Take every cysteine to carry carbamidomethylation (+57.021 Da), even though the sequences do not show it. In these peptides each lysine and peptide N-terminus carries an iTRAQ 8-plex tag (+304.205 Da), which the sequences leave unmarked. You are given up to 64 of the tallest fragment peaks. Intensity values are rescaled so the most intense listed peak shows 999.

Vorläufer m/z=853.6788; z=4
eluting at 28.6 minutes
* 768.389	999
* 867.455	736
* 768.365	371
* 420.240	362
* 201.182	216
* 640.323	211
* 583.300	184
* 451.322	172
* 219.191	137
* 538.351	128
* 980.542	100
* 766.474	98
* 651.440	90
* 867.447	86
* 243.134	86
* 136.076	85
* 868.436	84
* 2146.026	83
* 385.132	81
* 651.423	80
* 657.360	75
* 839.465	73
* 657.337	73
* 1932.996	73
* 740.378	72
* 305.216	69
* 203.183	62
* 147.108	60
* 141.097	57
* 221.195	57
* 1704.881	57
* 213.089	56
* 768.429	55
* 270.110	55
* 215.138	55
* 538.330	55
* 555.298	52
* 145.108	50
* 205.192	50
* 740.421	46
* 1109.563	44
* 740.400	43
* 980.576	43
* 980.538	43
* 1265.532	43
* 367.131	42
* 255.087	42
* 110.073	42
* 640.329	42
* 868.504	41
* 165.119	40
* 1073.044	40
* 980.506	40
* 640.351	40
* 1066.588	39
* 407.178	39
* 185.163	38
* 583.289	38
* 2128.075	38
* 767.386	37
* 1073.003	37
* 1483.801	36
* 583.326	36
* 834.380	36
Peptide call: DYGQVIEASPDGDEFGPHDAQLDLSK, 99%
Chemical formula: C135[13C]14H227N37[15N]2O52
Monoisotopic mass: 3410.6728 Da
Protein: Ureidoglycolate hydrolase (Ahy_B09g099120, A0A444XTU3)
Measured neutral mass: 3410.686 Da
Peak labels:
mz,ion
110.07,Imm-H
136.08,Imm-Y
213.09,int PD
215.14,int IE-CO
243.13,int IE
270.11,int PDG
305.22,intact tag
420.24,b1
451.32,y1
538.35,y2
555.30,a2
583.30,b2
640.32,b3
651.44,y3
657.36,y9-NH3++
766.47,y4
768.37,y19+++
768.39,b4
867.46,b5
980.54,b6
1073.04,y17++
1109.56,b7
1933.00,y15

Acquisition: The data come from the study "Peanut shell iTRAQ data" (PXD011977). In terms of species, the sample is from Arachis hypogaea. Experimental condition: run type: fraction series; material: shell; extract: high-pH reversed-phase peptide fraction; itraq channels: mixed treatment conditions. The proteins had been digested by trypsin. The instrument was TripleTOF 5600.